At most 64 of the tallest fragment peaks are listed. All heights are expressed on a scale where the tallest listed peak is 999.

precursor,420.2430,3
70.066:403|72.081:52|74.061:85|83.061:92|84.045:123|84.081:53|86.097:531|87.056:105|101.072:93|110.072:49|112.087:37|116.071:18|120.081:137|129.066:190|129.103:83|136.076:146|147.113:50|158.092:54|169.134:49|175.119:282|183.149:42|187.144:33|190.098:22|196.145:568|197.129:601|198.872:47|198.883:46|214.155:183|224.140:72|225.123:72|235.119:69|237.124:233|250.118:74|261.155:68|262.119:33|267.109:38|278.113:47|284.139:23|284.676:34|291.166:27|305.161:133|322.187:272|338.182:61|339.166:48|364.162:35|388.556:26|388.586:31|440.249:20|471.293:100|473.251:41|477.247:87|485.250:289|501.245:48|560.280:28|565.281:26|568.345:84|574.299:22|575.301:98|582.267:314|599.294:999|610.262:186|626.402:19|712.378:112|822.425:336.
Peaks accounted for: 70.07 [imm P], 74.06 [y1++], 84.05 [imm E-H2O], 84.08 [imm K-NH3], 86.10 [imm L/I], 87.06 [imm N], 110.07 [imm H], 129.10 [y1-H2O], 147.11 [y1], 183.15 [a2], 261.16 [y2], 284.68 [y5++], 471.29 [y4], 477.25 [b4], 568.35 [y5]
Call: LPHELTPPINK - 95%
Formula: C58H95N15O16
Theoretical neutral mass: 1257.7081 Da
Mass error: -0.8 ppm
Explained intensity: 23%
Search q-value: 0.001
Protein: DUF6933 domain-containing protein (FUT82_08455, A0A0B7H094)

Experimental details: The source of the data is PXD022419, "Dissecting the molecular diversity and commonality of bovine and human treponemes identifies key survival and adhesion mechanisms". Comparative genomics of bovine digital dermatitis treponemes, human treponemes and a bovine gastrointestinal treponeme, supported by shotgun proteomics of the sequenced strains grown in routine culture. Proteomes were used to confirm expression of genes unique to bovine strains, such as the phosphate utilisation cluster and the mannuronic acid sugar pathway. Recorded for this sample: organism: Treponema phagedenis; material: cell pellet. Peptides were generated by digestion with trypsin. Acquired on Q Exactive.